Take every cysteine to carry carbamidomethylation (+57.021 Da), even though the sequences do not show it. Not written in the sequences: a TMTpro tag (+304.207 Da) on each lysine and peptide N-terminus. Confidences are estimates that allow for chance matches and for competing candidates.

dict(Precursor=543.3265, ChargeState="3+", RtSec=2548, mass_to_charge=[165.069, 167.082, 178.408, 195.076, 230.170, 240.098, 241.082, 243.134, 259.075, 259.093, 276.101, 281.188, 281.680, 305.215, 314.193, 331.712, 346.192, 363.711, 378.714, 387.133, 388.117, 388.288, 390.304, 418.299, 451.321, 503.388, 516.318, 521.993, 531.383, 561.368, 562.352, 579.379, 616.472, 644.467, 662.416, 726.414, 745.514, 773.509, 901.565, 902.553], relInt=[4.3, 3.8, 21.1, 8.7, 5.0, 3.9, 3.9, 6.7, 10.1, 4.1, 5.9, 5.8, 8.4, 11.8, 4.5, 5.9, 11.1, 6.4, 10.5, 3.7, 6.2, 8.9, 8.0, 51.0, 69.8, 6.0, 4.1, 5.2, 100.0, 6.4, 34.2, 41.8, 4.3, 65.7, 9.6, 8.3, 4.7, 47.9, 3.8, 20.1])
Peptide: LILEQ[+0.9840]M[+15.9949]QK
Confidence: 95%
Not ruled out: LILEQM[+15.9949]QK isolated at M+1, probability 5%
Molecular formula: C60[13C]14H128N12[15N]4O21S
Residues the ladder does not order: none
Assignments (first sequence): int. EQ[+0.9840]-H2O = 241.08, int. LE = 243.13, int. EQ[+0.9840] = 259.09, int. M[+15.9949]Q = 276.10, y_2-NH3^2+ = 281.68, whole tag = 305.22, y_3-CH4SO^2+ = 331.71, y_3^2+ = 363.71, a_1 = 390.30, b_1 = 418.30, y_1 = 451.32, a_2 = 503.39, precursor-CH4SO^3+ = 521.99, b_2 = 531.38, y_2-H2O = 561.37, y_2-NH3 = 562.35, y_2 = 579.38, a_3 = 616.47, b_3 = 644.47, y_3-CH4SO = 662.42, y_3 = 726.41, a_4 = 745.51, b_4 = 773.51, b_5 = 902.55

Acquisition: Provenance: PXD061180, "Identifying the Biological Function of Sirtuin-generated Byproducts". The sample was sourced from Homo sapiens. The sample: strain: HCT116; material: cell lysate; extract: soluble fraction after 48-58 °C heat gradient; multiplexed treatments: water control, O-acetyl-ADP-ribose, ADP-ribose, nicotinamide, NAD, AMP (1 mM each). Digest: trypsin. Measured on Orbitrap Fusion Lumos (HCD).